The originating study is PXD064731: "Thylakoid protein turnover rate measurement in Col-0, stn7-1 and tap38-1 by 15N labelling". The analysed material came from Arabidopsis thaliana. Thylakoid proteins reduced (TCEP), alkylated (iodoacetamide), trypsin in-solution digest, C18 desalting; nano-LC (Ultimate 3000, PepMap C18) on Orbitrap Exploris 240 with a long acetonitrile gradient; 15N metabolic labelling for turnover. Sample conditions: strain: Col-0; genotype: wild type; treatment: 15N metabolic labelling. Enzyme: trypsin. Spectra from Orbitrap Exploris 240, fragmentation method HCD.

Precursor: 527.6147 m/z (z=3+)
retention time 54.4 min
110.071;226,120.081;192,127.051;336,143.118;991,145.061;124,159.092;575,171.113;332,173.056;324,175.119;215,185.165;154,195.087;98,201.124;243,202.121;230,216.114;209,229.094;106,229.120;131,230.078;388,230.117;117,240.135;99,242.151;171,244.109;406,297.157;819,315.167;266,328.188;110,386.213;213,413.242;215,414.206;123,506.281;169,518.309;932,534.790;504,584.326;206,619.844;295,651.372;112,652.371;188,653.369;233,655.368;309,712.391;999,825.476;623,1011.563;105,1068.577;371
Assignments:
| m/z | ion |
|---|---|
| 175.12 | y1 +R |
| 518.31 | y4 +PVF |
| 655.37 | y5 +H |
| 328.19 | y5(2+) |
| 712.39 | y6 +G |
| 825.48 | y7 +L |
| 413.24 | y7(2+) |
| 1011.56 | y8 +W |
| 506.28 | y8(2+) |
| 1068.58 | y9 +G |
| 534.79 | y9(2+) |
| 584.33 | y10(2+) +V |
| 619.84 | y11(2+) +A |
| 173.06 | b2 +GD |
| 230.08 | b3 +G |
| 145.06 | a2 |
| 143.12 | int. GI-28 |
| 171.11 | int. GI |
| 195.09 | int. GH |
| 216.11 | int. GW-28 |
| 242.15 | int. GIA |
| 244.11 | int. GW |
| 110.07 | immonium H |
| 120.08 | immonium F |
| 159.09 | immonium W |
Top hit: GDGIAVGWLGHPVFR
P(correct): 99%
Molecular formula: C74H109N21O18
Monoisotopic mass: 1579.8259 Da
Matched intensity: 73%
Cleavages seen: 11 of 14
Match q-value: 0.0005
Taxon: Arabidopsis thaliana
Neutral mass: 1579.822 Da